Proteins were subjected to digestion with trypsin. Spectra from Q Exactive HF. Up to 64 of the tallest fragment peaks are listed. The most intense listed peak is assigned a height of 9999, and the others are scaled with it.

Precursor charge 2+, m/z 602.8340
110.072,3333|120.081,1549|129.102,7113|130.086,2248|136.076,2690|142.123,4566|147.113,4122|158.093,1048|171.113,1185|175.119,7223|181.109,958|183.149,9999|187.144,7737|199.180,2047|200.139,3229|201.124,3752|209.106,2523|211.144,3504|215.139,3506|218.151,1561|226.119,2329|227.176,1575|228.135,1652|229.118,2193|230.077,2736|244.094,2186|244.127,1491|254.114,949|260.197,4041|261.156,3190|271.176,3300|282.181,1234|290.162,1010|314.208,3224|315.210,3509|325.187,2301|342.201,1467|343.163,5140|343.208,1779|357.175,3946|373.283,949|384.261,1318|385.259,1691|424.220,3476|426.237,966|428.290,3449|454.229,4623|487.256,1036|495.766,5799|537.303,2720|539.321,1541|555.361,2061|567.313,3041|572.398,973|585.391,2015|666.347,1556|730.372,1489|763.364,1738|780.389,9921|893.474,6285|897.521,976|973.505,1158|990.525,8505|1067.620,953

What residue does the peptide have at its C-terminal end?
Lysine (K)

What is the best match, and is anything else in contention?
ITPLNELYNK
How sure: almost certain, 99%

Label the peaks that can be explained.
129.102: y1-H2O, 130.086: y1-NH3, 136.076: Y immonium, 147.113: y1, 187.144: a2, 215.139: b2, 244.127: y2-NH3, 261.156: y2, 325.187: internal PLN, 357.175: internal LNE, 424.220: y3, 426.237: internal TPLN, 454.229: internal PLNE, 487.256: y8-NH3²⁺, 495.766: y8²⁺, 537.303: y4, 539.321: b5, 567.313: internal PLNEL, 666.347: y5, 730.372: internal PLNELY, 763.364: y6-NH3, 780.389: y6, 893.474: y7, 973.505: y8-NH3, 990.525: y8

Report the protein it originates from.
Uncharacterized protein (HCBAA847_0543, A0AAI8MLA9), residues 159 to 168.

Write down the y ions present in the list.
y1, y2, y3, y4, y5, y6, y7 and y8.

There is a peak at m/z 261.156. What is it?
Assignment for m/z 261.156: y2, i.e. the last 2 residues (NK), charge 1+.

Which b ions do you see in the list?
b2 and b5.